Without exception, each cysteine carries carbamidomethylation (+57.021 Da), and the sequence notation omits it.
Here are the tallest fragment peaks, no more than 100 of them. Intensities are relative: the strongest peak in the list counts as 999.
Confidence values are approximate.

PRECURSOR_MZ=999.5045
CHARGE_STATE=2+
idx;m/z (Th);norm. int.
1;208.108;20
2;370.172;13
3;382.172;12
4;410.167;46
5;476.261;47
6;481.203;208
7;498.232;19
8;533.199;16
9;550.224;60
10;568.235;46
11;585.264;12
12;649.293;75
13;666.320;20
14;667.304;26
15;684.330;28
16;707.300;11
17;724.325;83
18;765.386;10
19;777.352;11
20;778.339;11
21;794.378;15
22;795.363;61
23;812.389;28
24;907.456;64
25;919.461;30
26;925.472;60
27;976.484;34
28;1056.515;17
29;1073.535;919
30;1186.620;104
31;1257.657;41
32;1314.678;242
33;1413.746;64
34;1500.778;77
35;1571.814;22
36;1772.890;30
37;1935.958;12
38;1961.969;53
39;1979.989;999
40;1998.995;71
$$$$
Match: QPSNASVGAIPGPGSTTPFGR, probability 0.99
Mods: none
Chemical formula: C86H136N26O29
Monoisotopic mass: 1996.9967 Da
Bond coverage: 12 of 20
Order taken from the database: Q1-P2, S3-N4, P13-G14, S15-T17, P18-R21
Fragment annotation: 1073.535 -> y11, 1314.678 -> y14, 481.203 -> b5-NH3, 1186.620 -> y12, 724.325 -> b8-NH3, 1500.778 -> y16, 907.456 -> b10-H2O, 1413.746 -> y15, 795.363 -> b9-NH3, 925.472 -> b10, 476.261 -> y4, 568.235 -> b6-NH3, 410.167 -> b4-NH3, 1257.657 -> y13, 976.484 -> y10, 919.461 -> y9, 1772.890 -> y19, 812.389 -> b9, 684.330 -> b7, 667.304 -> b7-NH3, 1571.814 -> y17, 208.108 -> b2-H2O, 666.320 -> b7-H2O, 498.232 -> b5, 1056.515 -> y11-NH3, 794.378 -> b9-H2O, 370.172 -> PSNA internal, 585.264 -> b6, 765.386 -> y7

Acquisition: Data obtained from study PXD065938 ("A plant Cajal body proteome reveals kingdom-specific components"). organism=Nicotiana benthamiana. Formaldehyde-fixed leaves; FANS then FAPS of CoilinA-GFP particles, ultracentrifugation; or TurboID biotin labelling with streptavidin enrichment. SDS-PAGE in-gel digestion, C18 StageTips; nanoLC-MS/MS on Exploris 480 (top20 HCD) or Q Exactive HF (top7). Experimental condition: material: leaf nuclear fractions and isolated Cajal bodies; extract: fluorescence-activated sorted nuclei and particles, crosslink reversed; method: label-free, Orbitrap Exploris 480, top20 HCD; pooled peak list. enzyme=trypsin. Multiply charged fragments may be listed at their singly charged m/z, since the data were charge-deconvoluted.